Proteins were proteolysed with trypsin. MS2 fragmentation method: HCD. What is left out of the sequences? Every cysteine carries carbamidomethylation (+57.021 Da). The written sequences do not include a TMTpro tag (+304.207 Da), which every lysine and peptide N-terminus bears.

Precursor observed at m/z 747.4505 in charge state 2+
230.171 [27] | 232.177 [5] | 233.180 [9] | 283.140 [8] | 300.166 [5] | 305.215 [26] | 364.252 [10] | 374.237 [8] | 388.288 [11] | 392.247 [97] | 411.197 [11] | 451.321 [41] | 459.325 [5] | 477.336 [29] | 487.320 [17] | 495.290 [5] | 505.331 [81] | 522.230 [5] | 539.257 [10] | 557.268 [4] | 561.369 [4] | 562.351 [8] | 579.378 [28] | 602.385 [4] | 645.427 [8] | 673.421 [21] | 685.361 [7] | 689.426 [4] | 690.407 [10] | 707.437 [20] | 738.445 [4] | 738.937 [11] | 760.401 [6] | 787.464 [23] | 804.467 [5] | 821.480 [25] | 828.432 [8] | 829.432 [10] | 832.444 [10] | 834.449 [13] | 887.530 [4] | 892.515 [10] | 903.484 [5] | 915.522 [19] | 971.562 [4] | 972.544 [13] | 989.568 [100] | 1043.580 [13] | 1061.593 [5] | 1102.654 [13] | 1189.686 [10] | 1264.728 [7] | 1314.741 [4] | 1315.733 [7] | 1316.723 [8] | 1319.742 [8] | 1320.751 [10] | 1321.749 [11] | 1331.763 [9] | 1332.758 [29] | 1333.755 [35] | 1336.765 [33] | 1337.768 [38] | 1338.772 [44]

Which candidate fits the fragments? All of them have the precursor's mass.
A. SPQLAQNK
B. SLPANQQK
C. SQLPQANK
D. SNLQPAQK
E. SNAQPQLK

Final answer: B, SLPANQQK. b and y ions matched to peaks: 4 for A, 15 for B, 4 for C, 7 for D and 4 for E.

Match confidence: very strong
Fragment matches: 451.321: y1, 579.378: y2, 707.437: y3, 821.480: y4, 892.515: y5, 989.568: y6, 495.290: y6++, 1102.654: y7, 392.247: b1, 505.331: b2, 602.385: b3, 673.421: b4, 787.464: b5, 915.522: b6, 1043.580: b7, 561.369: y2-H2O, 562.351: y2-NH3, 689.426: y3-H2O, 690.407: y3-NH3, 972.544: y6-NH3, 487.320: b2-H2O, 364.252: a1, 477.336: a2, 645.427: a4, 887.530: a6, 738.445: prec-H2O++, 738.937: prec-NH3++, 283.140: internal PAN, 411.197: internal PANQ, 539.257: internal PANQQ, 305.215: cleaved tag